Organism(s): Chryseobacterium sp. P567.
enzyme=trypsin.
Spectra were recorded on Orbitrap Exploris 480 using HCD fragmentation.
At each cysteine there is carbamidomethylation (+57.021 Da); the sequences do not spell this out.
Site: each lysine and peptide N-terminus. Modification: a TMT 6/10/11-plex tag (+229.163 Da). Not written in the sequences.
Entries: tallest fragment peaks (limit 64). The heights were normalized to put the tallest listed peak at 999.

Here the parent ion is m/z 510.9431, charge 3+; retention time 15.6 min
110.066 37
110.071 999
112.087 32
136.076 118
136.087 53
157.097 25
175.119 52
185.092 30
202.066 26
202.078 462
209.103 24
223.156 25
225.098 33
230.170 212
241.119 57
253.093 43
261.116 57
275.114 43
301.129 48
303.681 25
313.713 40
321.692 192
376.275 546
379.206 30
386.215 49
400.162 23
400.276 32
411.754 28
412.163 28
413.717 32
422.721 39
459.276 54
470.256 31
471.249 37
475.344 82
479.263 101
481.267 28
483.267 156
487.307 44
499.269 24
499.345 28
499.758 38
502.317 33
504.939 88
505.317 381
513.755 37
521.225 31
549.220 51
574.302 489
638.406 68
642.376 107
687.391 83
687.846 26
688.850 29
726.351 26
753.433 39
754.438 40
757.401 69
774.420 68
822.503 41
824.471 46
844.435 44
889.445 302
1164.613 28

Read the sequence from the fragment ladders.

A precursor at m/z 510.9431 with charge 3+ means a neutral mass of 1529.807 Da.

From a start of water plus a proton (19.018), the y ions read from the C-terminal end:
y1 376.275: +357.257 = K(+229.16)
y2 505.317: +129.042 = E
y3 642.376: +137.059 = H
y4 757.401: +115.025 = perhaps D
y5 844.435: +87.034 = S
Gap from the last y ion to MH+: 686.38 = an unread stretch

Reading from the N-terminal end, the b series starts at a proton (1.007):
b 459.276: +458.269 = tentatively Q + T, after taking off the terminal +229.16, order unknown
b 574.302: +115.026 = D
b 687.391: +113.089 = L/I
b 774.420: +87.029 = S
b 889.445: +115.025 = perhaps D
From the end of the b ladder to the whole peptide (MH+, less water): 623.36 = an unread stretch

Reading, N- to C-terminus: [458.269]DLS[115.025]HEK (unresolved stretches are given as masses). Read L as L or I.

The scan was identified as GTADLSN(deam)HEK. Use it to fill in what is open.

458.269 = (tmt)-GTA (calculated 458.269)
115.025 = N(deam) (calculated 115.027)
Calculated mass 1529.809 Da; observed 1529.807 Da.

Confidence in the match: 99%
Peak identities:
110.071	immonium H
376.275	y1
574.302	b4
505.317	y2
889.445	b7
230.170	tag ion
321.692	y3^2
642.376	y3
479.263	y6^2
504.939	p-18^3
687.391	b5
757.401	y4
774.420	b6
459.276	b3
487.307	y2-18
844.435	y5
253.093	int. N(deam)H
422.721	y5^2
513.755	b8^2
225.098	int. N(deam)H-28
413.717	y5-18^2
470.256	y6-18^2
379.206	y4^2